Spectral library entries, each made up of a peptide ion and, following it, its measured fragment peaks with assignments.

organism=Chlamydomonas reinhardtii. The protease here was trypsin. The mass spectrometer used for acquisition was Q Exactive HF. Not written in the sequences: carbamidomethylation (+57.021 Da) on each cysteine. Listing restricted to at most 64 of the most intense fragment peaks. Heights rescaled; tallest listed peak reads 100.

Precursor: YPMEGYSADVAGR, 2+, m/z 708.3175
129.103	1	?
133.043	2	?
136.076	3	imm(Y)
153.103	1	?
158.093	1	y1-17
175.120	4	y1
178.053	4	?
201.106	3	internal PM-28
210.026	16	?
229.101	3	internal PM
233.130	5	a2
261.124	3	b2
289.098	4	?
301.097	3	?
303.178	2	y3
358.145	3	internal PME
359.239	1	?
374.152	2	b3-18
392.168	1	b3
399.150	1	?
402.246	12	y4
418.139	2	?
462.206	1	?
502.250	1	?
511.255	2	?
517.273	2	y5
518.188	1	?
531.320	4	?
550.231	2	a5
578.227	2	b5
588.315	2	y6
602.867	2	?
646.308	2	?
675.345	24	y7
691.350	3	?
710.363	23	?
741.463	83	?
798.493	4	?
838.407	17	y8
842.510	36	?
895.425	66	y9
971.550	47	?
1006.469	11	y10-18
1024.472	80	y10
1082.589	7	?
1099.603	25	?
1155.517	100	y11
Est. probability: 0.99

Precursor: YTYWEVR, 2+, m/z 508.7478
110.072	3	?
120.081	6	?
123.081	5	?
129.102	8	?
130.087	2	?
136.076	30	imm(Y)
143.118	3	?
159.092	3	imm(W)
160.044	2	?
169.086	2	?
171.114	3	?
173.130	4	?
175.120	16	y1
178.054	10	?
185.165	17	?
192.102	12	?
200.104	3	?
210.026	37	?
212.022	3	?
213.161	4	?
215.141	4	?
237.125	12	a2
239.090	5	?
241.998	4	?
248.161	10	?
249.161	3	?
263.127	2	?
265.117	3	b2
267.160	3	?
272.136	5	?
274.187	14	y2
279.123	3	?
281.133	6	?
288.204	5	?
289.163	12	?
293.136	9	?
294.183	5	?
312.193	3	?
323.148	3	?
339.203	2	?
361.247	2	?
403.229	10	y3
405.213	3	?
414.214	2	?
419.210	2	?
423.223	4	?
445.238	3	?
462.296	8	?
479.187	3	?
490.276	19	?
492.166	8	?
492.280	5	?
525.874	11	?
544.874	22	?
551.259	12	?
589.310	45	y4
650.326	12	?
672.424	32	?
700.370	17	?
721.359	9	?
752.374	100	y5
783.464	8	?
801.468	14	?
853.417	64	y6
Est. probability: 0.99

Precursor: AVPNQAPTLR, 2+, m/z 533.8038
102.055	5	?
110.072	5	?
112.080	7	?
120.081	5	?
129.102	16	?
130.087	5	?
136.076	19	?
147.113	6	?
158.092	5	y1-17
167.081	4	?
171.113	5	b2
175.119	24	y1
178.053	8	?
186.088	3	?
195.076	3	?
197.129	7	?
200.139	3	?
210.025	30	?
212.103	13	?
215.138	13	?
234.145	5	?
239.093	11	?
243.133	12	?
249.159	4	?
261.973	5	?
262.151	6	?
272.173	3	?
274.188	7	?
289.161	4	?
340.161	9	internal PNQ
349.148	6	?
388.186	4	?
407.196	3	?
420.216	4	?
431.234	17	?
448.754	5	y8^2
462.226	5	?
469.282	5	y4-17
486.304	54	y4
495.226	4	?
517.254	10	?
544.320	30	?
546.257	5	?
557.340	35	y5
561.272	6	?
576.290	6	?
615.355	34	?
622.303	8	?
656.332	7	?
661.362	7	?
668.379	8	y6-17
685.398	63	y6
712.410	95	?
729.331	8	?
741.406	9	?
758.402	10	?
765.370	10	?
799.443	100	y7
826.444	38	?
837.419	13	?
845.450	67	?
896.486	92	?
966.457	19	?
984.401	14	?
Est. probability: 0.99

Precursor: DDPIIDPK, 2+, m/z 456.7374
107.061	3	?
110.072	7	?
111.056	4	?
120.081	26	?
125.071	4	?
129.066	4	?
129.103	21	y1-18
130.087	6	y1-17
136.076	14	?
147.113	13	y1
152.083	4	?
159.093	5	?
160.043	8	?
164.082	3	?
171.114	4	?
178.053	28	?
183.150	21	?
185.056	14	?
186.149	6	?
189.078	5	?
192.999	6	?
197.129	4	?
203.067	7	a2
210.026	45	?
211.145	23	?
226.156	11	y2-18
231.062	6	b2
239.091	5	?
244.166	100	y2
246.134	5	?
252.036	4	?
258.144	4	?
272.173	7	?
288.204	6	?
301.151	4	?
306.159	10	?
322.189	12	?
324.231	4	internal PII
326.173	5	internal DPI
328.114	5	b3
368.198	3	?
402.250	4	?
404.218	8	?
412.176	4	?
428.224	5	?
430.186	4	?
437.213	10	?
439.256	100	internal DPII
441.202	4	b4
446.219	4	?
450.240	7	?
469.228	4	?
472.278	12	y4
475.254	10	?
477.227	8	?
491.226	6	?
520.232	5	?
548.279	9	?
562.276	7	?
576.302	27	?
585.370	17	?
662.339	8	?
682.413	32	y6
695.342	13	?
Est. probability: 0.99